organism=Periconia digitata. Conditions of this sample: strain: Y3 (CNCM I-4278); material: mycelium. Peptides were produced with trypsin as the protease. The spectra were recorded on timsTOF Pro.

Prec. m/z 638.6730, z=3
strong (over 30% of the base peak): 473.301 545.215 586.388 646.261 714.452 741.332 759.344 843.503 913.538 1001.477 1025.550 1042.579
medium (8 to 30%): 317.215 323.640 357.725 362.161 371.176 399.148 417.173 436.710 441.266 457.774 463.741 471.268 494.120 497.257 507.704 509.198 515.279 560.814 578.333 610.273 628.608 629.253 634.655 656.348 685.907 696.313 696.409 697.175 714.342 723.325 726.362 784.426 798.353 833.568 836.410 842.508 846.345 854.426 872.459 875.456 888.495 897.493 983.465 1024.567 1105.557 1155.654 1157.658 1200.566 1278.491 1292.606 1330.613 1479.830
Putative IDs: {"EDTAQTIIEAQQLGVAVK": 0.99}
Molecular formula: C82H140N22O30 | Calculated mass: 1913.0106 Da | Share of listed intensity explained: 56% | Bond coverage: 10 of 17 | Measured neutral mass: 1912.997 Da
Assigned peaks: {"741.332": "b7-18", "714.452": "y7", "759.344": "b7", "473.301": "y5", "586.388": "y6", "646.261": "b6", "913.538": "y9", "1001.477": "b9", "545.215": "b5", "1042.579": "y10", "1025.550": "y10-17", "1479.830": "y14-18", "842.508": "y8", "317.215": "y3", "983.465": "b9-18", "854.426": "b8-18", "1200.566": "b11", "399.148": "b4-18", "357.725": "y7^2", "1024.567": "y10-18", "578.333": "y11^2", "1155.654": "y11"}